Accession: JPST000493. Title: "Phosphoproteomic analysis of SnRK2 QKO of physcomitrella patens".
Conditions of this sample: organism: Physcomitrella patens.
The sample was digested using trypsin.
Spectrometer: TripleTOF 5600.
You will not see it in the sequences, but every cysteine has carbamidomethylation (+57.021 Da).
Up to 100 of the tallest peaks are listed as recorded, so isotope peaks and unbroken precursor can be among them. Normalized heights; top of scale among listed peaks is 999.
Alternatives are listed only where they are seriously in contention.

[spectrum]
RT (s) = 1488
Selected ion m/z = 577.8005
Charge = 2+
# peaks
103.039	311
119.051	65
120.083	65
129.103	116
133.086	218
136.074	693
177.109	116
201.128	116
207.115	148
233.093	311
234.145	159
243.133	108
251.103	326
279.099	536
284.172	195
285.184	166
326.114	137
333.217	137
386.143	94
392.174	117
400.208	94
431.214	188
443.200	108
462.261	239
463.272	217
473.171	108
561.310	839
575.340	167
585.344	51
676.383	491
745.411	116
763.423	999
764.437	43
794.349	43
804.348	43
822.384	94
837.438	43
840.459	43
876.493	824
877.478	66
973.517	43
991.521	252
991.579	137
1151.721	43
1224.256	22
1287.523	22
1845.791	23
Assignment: YDLSTIEVSK
Posterior probability: 99%
Close rivals: none
Elemental formula: C51H83N11O19; Mass error: -0.2 ppm; Explained intensity: 59%; Bond coverage: 8 of 9; Precursor neutral mass: 1153.586 Da; Residues the ladder does not order: S9-K10
Matched peaks:
* 234.145 = y2
* 333.217 = y3
* 462.261 = y4
* 575.340 = y5
* 676.383 = y6
* 763.423 = y7
* 876.493 = y8
* 991.521 = y9
* 279.099 = b2
* 392.174 = b3
* 822.384 = b7
* 129.103 = y1-H2O
* 745.411 = y7-H2O
* 973.517 = y9-H2O
* 251.103 = a2
* 243.133 = int. IE
* 431.214 = int. STIE
* 136.074 = imm(Y)